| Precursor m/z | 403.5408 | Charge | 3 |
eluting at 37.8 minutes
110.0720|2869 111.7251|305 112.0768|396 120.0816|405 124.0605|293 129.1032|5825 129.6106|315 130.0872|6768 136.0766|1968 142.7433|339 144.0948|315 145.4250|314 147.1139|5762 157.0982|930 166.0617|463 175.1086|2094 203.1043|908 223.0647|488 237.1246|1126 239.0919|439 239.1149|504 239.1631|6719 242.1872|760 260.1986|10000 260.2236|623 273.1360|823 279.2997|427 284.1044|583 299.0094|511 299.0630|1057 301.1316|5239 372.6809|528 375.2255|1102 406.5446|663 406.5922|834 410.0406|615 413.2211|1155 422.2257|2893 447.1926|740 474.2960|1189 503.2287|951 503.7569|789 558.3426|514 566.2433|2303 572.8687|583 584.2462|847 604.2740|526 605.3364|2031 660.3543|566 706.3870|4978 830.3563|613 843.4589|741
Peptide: TTYHTMVDLK [secure, 99%]
Theoretical neutral mass: 1207.5907 Da | Error: +8.1 ppm | Intensity explained: 71% | Bonds covered: 8 of 9 | Protein match: E3 ubiquitin-protein ligase TRIM45 (TRIM45, Q9H8W5) | Position in protein: 168-177 | Neutral mass: 1207.601 Da | Residues whose order the peaks leave open: none
Peaks accounted for:
imm(H): 110.07
y1-H2O+: 129.10
y1-NH3+: 130.09
imm(Y): 136.08
y1+: 147.11
a2+: 175.11
b2+: 203.10
int(HT): 239.11
y2-H2O+: 242.19
y2+: 260.20
int(YH-CO): 273.14
int(YH): 301.13
y3+: 375.23
y7-H2O++: 413.22
y7++: 422.23
int(TMVD): 447.19
y4+: 474.30
b4+: 503.23
y8++: 503.76
b5+: 604.27
y5+: 605.34
y6+: 706.39

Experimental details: Species sampled: Homo sapiens. For digestion, trypsin was used. Fragmentation mode: HCD.